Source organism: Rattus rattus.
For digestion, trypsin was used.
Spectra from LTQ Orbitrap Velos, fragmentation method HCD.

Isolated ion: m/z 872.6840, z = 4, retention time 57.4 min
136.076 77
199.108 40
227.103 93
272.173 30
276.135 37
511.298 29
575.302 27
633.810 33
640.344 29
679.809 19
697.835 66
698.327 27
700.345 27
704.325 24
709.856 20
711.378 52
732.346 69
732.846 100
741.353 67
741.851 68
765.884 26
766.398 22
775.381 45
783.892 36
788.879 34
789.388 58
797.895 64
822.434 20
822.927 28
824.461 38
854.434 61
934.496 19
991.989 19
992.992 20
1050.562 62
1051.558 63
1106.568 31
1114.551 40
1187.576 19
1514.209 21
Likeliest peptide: [iTRAQ8plex]-QRDTEM[Oxidation]GQQSLLFQIDYPEIAEGVM[Oxidation]PR, probability 90%
Mods: an iTRAQ 8-plex tag on the N-terminus, oxidation on M6 and oxidation on M25
Calculated mass: 3486.7066 Da
Precursor mass error: +0.1 ppm
Precursor neutral mass: 3486.707 Da
Stretches of unproven order: Q1-E5, M6-Q8, F13-Q14, I15-Y17, P18-I20, G23-M25, P26-R27
Peak labels: 732.85 b10-NH3++; 227.10 internal-PE; 136.08 imm Y; 732.35 b10-H2O++; 741.85 b10++ isotope; 741.35 b10++; 697.84 b9++; 797.90 b11++; 1051.56 y10-CH4SO isotope; 1050.56 y10-CH4SO; 854.43 b12++; 789.39 b11-NH3++; 711.38 y7-CH4SO; 775.38 y7; 1114.55 y10; 199.11 internal-PE-CO; 824.46 y8-CH4SO; 276.14 internal-FQ; 788.88 b11-H2O++; 633.81 b8++; 272.17 y2; 511.30 y5-CH4SO; 640.34 y6-CH4SO; 575.30 y5; 698.33 b9++ isotope; 704.33 y6; 991.99 b14++; 1187.58 b17++; 934.50 b5